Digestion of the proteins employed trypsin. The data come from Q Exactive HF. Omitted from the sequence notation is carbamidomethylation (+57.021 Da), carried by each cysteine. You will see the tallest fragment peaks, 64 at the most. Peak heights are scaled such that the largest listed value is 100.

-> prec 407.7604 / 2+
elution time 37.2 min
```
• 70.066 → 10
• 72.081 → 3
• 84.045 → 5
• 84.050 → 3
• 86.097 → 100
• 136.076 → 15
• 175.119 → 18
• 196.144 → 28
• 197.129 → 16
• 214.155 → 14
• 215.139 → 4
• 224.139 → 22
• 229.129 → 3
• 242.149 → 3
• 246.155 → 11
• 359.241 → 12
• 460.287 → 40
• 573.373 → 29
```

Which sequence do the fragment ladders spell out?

In neutral form, the 2+ precursor at m/z 407.7604 has a mass of 813.506 Da.

Series: y; read from: C-terminus; start: water plus a proton (19.018):
y1 175.119: +156.101 = R
y2 246.155: +71.036 = A
y3 359.241: +113.086 = L/I
y4 460.287: +101.046 = T
y5 573.373: +113.086 = L/I
From: last y ion; to: whole peptide (MH+); difference: 241.14 = perhaps L/I + Q (order unknown)

Sequence with mass gaps: [241.14]LTLAR. Read L as L or I.

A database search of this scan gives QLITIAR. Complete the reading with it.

QL weighs 241.143, for the gap of 241.14.
The peptide's calculated mass is 813.507 Da.

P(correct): 0.99
Ions assigned:
* 84.05 = immonium Q-NH3
* 86.10 = immonium L/I
* 175.12 = y1
* 197.13 = internal IT-H2O
* 214.16 = a2
* 215.14 = internal IT
* 224.14 = b2-H2O
* 229.13 = y2-NH3
* 242.15 = b2
* 246.16 = y2
* 359.24 = y3
* 460.29 = y4
* 573.37 = y5